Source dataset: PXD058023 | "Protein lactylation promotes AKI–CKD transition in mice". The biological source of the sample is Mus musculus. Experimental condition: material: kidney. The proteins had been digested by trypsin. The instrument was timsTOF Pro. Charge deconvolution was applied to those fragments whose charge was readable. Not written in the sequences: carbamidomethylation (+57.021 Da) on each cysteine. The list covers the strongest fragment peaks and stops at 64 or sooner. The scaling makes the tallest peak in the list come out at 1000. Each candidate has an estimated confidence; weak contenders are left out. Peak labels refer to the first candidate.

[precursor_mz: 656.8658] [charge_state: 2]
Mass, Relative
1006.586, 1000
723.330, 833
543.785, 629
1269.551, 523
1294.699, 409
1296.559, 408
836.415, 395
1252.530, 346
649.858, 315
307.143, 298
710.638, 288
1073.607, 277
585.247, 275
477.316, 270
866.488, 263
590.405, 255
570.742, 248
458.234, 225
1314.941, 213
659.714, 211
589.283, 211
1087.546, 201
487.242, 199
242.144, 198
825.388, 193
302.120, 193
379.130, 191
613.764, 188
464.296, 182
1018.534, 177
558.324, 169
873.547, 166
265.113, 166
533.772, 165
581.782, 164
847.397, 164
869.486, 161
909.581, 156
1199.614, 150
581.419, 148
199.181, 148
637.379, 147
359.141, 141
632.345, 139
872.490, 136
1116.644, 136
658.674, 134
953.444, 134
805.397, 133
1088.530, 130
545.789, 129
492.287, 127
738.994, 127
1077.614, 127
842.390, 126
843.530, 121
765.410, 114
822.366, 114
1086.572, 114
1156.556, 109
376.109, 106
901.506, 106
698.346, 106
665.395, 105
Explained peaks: 307.14: y2 +CK, 723.33: y5 +K[hydroxyisobutyryl]SD, 836.42: y6 +L, 487.24: y7²⁺ +H, 1086.57: y8 +I, 543.79: y8²⁺, 477.32: b4, 590.41: b5 +L, 1006.59: b8 +K[hydroxyisobutyryl]SD, 873.55: b7-H2O, 199.18: a2
Top hit: IIIHLK[hydroxyisobutyryl]SDCK
Confidence: probable, 85%
Competing matches: none of these, outside chance, 15%
Mods: hydroxyisobutyrylation on K6; Theoretical neutral mass: 1311.7221 Da; Intensity explained: 30%; Bond coverage: 5 of 9; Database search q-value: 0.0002; Protein match: Heat shock protein 75 kDa, mitochondrial (Trap1, Q9CQN1)